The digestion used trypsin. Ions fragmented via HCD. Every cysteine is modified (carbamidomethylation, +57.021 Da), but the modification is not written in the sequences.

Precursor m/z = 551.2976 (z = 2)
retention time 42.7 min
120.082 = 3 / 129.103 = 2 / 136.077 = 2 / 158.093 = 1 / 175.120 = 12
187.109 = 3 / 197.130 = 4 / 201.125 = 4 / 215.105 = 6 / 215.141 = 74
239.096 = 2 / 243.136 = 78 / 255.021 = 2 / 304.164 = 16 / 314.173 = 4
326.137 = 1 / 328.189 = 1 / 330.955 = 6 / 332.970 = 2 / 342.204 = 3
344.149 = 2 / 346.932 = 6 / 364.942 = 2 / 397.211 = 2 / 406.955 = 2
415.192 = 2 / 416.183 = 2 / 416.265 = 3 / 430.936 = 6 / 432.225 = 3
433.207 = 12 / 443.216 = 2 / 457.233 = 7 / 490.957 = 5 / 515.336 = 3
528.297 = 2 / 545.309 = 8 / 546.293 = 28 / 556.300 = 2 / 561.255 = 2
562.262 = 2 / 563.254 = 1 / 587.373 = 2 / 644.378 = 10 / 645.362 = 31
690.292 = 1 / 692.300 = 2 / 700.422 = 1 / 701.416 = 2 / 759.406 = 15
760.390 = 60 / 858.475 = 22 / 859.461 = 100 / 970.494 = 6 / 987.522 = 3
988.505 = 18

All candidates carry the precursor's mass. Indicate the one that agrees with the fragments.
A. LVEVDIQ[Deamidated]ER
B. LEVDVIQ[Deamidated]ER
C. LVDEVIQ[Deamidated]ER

The answer is B. The b and y ion matches total 8 for A, 12 for B and 9 for C.

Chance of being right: 0.99
Identified fragments: 158.093: y1-NH3, 175.120: y1, 187.109: internal VD-CO, 215.105: internal VD, 215.141: a2, 243.136: b2, 304.164: y2, 314.173: internal VDV, 326.137: internal EVD-H2O, 328.189: internal DVI, 342.204: b3, 344.149: internal EVD, 416.183: y3-NH3, 433.207: y3, 443.216: internal EVDV, 457.233: b4, 546.293: y4, 556.300: b5, 645.362: y5, 760.390: y6, 859.461: y7, 970.494: y8-H2O, 988.505: y8